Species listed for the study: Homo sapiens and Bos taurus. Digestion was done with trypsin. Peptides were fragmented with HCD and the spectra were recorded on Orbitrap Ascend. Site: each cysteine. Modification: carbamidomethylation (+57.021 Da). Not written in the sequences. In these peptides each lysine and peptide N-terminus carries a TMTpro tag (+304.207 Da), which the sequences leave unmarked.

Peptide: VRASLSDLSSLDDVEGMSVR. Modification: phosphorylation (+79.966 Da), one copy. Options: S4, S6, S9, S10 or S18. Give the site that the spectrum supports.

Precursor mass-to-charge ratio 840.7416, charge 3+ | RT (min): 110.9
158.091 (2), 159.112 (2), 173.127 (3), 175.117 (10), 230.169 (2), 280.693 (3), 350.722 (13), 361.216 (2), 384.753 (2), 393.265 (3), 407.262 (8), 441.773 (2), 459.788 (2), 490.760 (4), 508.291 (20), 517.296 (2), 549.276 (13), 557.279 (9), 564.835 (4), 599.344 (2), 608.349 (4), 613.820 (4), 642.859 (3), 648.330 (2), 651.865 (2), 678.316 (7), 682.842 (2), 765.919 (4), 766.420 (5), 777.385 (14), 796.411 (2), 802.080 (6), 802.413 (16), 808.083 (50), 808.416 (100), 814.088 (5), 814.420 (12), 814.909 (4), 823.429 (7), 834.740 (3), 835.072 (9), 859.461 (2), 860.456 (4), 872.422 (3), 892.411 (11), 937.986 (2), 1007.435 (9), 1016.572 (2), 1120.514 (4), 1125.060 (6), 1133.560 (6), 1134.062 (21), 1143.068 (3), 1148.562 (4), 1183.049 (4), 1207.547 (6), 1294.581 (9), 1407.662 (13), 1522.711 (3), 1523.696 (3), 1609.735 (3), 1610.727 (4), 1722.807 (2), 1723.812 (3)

The location is S4: VRAS[+79.9663]LSDLSSLDDVEGMSVR. Ion(s) y(15) at 1609.735 and y(16) at 1722.807: match for S4, no match for S6. Take b(7)++ at 557.279, y(12) at 1294.581 and y(13) at 1407.662: this evidence fits S4 and not S9. Placement on S4 fits b(7)++ at 557.279, y(12) at 1294.581 and y(13) at 1407.662; placement on S10 does not.

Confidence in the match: almost certain
Peak assignments: 175.117 (y(1) +R); 361.216 (y(3) +SV); 549.276 (y(5) +GM); 678.316 (y(6) +E); 777.385 (y(7) +V); 892.411 (y(8) +D); 1007.435 (y(9) +D); 1120.514 (y(10) +L); 1207.547 (y(11) +S); 1294.581 (y(12) +S); 1407.662 (y(13) +L); 1609.735 (y(15) +SD); 1722.807 (y(16) +L); 280.693 (b(2)++ +VR); 557.279 (b(7)++); 613.820 (b(8)++ +L); 814.909 (b(12)++); 872.422 (b(13)++ +D); 158.091 (y(1)-NH3); 350.722 (b(4)-H3PO4++); 407.262 (b(5)-H3PO4++); 490.760 (b(6)-H2O++); 508.291 (b(7)-H3PO4++); 564.835 (b(8)-H3PO4++); 608.349 (b(9)-H3PO4++); 648.330 (b(9)-H2O++); 651.865 (b(10)-H3PO4++); 765.919 (b(12)-H3PO4++); 823.429 (b(13)-H3PO4++); 808.083 (precursor-H3PO4+++); 834.740 (precursor-H2O+++); 835.072 (precursor-NH3+++); 766.420 (b(12)-H3PO4++ isotope); 808.416 (precursor-H3PO4+++ isotope); 1610.727 (y(15) isotope); 1723.812 (y(16) isotope)